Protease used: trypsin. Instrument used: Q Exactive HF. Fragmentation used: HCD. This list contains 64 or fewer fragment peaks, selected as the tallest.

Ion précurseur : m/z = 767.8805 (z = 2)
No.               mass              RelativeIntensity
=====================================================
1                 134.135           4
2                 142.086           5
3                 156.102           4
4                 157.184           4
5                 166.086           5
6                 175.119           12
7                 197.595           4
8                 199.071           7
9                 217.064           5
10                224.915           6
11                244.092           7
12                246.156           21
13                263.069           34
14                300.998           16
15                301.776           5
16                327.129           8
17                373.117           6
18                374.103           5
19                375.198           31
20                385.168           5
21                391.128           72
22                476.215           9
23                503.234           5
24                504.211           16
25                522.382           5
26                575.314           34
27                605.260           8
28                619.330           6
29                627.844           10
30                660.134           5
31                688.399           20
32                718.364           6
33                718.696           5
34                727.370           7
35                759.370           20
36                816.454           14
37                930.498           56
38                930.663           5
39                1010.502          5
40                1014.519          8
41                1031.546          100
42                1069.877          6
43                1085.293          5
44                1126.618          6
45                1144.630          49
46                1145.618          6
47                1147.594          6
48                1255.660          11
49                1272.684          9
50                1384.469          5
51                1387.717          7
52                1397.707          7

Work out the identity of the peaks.
175.119 is y1; 199.071 is b2-CH4SO; 244.092 is int(DQ); 246.156 is y2; 263.069 is b2; 327.129 is b3-CH4SO; 373.117 is b3-H2O; 374.103 is b3-NH3; 375.198 is y3; 391.128 is b3; 476.215 is a4; 504.211 is b4; 575.314 is y4; 605.260 is b5; 627.844 is y10-H2O²⁺; 688.399 is y5; 759.370 is p-NH3²⁺; 816.454 is y6; 930.498 is y7; 1014.519 is y8-NH3; 1031.546 is y8; 1126.618 is y9-H2O; 1144.630 is y9; 1255.660 is y10-NH3; 1272.684 is y10; 1387.717 is y11

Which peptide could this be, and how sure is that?
M(ox)DQLTNQLK(lac)EAR
How sure: probable